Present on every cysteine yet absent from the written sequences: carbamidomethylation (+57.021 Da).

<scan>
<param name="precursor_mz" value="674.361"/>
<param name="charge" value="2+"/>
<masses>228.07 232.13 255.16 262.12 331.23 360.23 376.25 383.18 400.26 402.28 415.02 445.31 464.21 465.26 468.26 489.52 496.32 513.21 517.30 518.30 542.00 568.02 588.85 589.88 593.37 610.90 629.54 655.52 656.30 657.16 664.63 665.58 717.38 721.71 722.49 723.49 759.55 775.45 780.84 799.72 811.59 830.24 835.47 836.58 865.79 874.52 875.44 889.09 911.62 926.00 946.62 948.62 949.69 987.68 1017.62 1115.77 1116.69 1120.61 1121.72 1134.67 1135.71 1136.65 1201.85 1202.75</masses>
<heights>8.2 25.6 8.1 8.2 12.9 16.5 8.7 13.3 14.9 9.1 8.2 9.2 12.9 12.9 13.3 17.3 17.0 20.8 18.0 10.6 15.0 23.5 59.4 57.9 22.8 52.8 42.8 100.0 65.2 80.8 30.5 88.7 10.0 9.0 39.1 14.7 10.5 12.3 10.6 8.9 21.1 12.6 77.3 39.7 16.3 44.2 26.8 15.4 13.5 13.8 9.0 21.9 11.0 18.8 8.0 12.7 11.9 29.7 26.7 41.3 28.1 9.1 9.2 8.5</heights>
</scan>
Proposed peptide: LNGDILEEFVAK (confidence 0.99)
Modifications: none
Molecular formula: C61H98N14O20
Monoisotopic mass: 1346.7082 Da
Precursor neutral mass: 1346.707 Da
Residues whose order the peaks leave open: L1-N2, G3-D4, F9-K12
Peaks accounted for: y4+ = 464.21, y5+ = 593.37, y6+ = 722.49, y7+ = 835.47, y8+ = 948.62, y10+ = 1120.61, b2+ = 228.07, b4+ = 400.26, b5+ = 513.21, b4-NH3+ = 383.18, b5-NH3+ = 496.32, parent-H2O++ = 665.58, y6+ isotope = 723.49, y7+ isotope = 836.58, y8+ isotope = 949.69, y10+ isotope = 1121.72

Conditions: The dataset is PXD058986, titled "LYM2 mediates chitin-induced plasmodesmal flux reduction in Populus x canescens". This sample is of Populus tremula x Populus alba origin. The sample: strain: INRA 717-1B4; material: leaf; extract: chitin bead affinity pull-down, SDS-PAGE gel slice in-gel tryptic digest. Peptides were generated by digestion with trypsin. Measurements were performed with LTQ Orbitrap Velos as the instrument. Expect fragment mass errors of up to 0.5 m/z.